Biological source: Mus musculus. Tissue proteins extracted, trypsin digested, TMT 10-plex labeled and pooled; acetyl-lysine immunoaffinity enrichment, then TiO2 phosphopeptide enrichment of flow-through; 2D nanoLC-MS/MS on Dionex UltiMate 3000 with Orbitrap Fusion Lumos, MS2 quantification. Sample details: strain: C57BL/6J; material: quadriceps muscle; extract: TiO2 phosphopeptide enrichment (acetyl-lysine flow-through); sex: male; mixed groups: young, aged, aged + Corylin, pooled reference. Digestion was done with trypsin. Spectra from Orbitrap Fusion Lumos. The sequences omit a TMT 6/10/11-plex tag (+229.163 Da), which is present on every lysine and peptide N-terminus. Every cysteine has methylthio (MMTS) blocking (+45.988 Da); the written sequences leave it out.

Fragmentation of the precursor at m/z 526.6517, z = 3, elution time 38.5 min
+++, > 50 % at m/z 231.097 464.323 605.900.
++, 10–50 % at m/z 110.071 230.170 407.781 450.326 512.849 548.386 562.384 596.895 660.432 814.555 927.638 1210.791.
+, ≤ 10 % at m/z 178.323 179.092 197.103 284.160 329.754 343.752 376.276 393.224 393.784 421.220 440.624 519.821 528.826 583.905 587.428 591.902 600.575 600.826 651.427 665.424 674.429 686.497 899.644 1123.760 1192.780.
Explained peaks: 231.10 (y2) | 587.43 (b1) | 686.50 (b2) | 343.75 (b2++) | 814.56 (b3) | 407.78 (b3++) | 927.64 (b4) | 464.32 (b4++) | 512.85 (b5++) | 1123.76 (b6) | 562.38 (b6++) | 1210.79 (b7) | 605.90 (b7++) | 674.43 (b8++) | 1192.78 (b7-H2O) | 596.90 (b7-H2O++) | 665.42 (b8-H2O++) | 899.64 (a4) | 284.16 (PVS internal) | 421.22 (PVSH internal) | 110.07 (H immonium) | 230.17 (tag ion)
Rank 1: KVQIPVSHPD
ID confidence: 99%
Close rivals: none close
Chemical formula: C66[13C]8H122N16[15N]2O19 | Monoisotopic mass: 1576.9343 Da | Precursor mass error: -0.6 ppm | From protein: Tight junction protein 1 (Tjp1, P39447) | Species: Mus musculus | Order not fixed by the main ion series: P9-D10